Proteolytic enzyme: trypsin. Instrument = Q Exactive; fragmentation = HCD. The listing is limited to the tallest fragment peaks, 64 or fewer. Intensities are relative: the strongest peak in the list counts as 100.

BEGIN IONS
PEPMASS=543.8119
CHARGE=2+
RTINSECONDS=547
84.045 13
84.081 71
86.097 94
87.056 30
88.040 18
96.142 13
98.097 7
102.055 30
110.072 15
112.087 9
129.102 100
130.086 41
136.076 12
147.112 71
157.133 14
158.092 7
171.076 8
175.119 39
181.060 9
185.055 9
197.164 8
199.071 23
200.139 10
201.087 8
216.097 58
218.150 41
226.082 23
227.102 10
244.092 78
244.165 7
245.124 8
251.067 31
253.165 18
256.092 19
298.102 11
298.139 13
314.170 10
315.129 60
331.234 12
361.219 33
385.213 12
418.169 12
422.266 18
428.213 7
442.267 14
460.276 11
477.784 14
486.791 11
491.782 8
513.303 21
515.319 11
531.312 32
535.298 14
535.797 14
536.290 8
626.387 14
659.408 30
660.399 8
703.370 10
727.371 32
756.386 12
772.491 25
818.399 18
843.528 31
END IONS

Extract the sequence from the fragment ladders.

Given a precursor m/z of 543.8119 and a charge of 2+, the neutral mass equals 1085.609 Da.

y series (read from the C-terminus; start 19.018, water plus a proton):
y1 147.112: +128.094 = K
y2 218.150: +71.038 = A
y3 331.234: +113.084 = L/I
y4 460.276: +129.042 = E
y5 531.312: +71.036 = A
y6 659.408: +128.096 = K
y7 772.491: +113.083 = L/I
y8 843.528: +71.037 = A
Whole peptide (MH+) minus the last y ion: 243.09 = a gap, perhaps D + Q, or E + N, or G + W

b ladder (N-terminus first), start = proton (1.007):
b2 244.092: +243.085 = a gap, perhaps D + Q, or E + N, or G + W
b3 315.129: +71.037 = A
b4 428.213: +113.084 = L/I
b 756.386: +328.173 = a gap (residues unknown)
Gap between the last b ion and the whole peptide (MH+, less water): 312.22 = possibly R + R

The steps fix {243.085}ALKAELAK, where a mass stands for residues that they leave open. Read L as L or I.

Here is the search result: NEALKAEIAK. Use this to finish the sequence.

The gap of 243.085 is NE, calculated 243.086.
Calculated mass 1085.608 Da; observed 1085.609 Da.

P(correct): 99%
Peak annotations: 84.045 = imm. E-H2O | 84.081 = imm. K-NH3 | 86.097 = imm. L/I | 87.056 = a1 | 102.055 = imm. E | 129.102 = y1-H2O | 130.086 = y1-NH3 | 147.112 = y1 | 200.139 = y2-H2O | 201.087 = EA internal | 216.097 = a2 | 218.150 = y2 | 226.082 = b2-H2O | 244.092 = b2 | 298.102 = b3-NH3 | 314.170 = EAL internal | 315.129 = b3 | 331.234 = y3 | 422.266 = y8²⁺ | 428.213 = b4 | 442.267 = y4-H2O | 460.276 = y4 | 477.784 = y9-H2O²⁺ | 486.791 = y9²⁺ | 513.303 = y5-H2O | 531.312 = y5 | 535.298 = prec-NH3²⁺ | 535.797 = prec-NH3²⁺ 13C | 659.408 = y6 | 756.386 = b7 | 772.491 = y7 | 843.528 = y8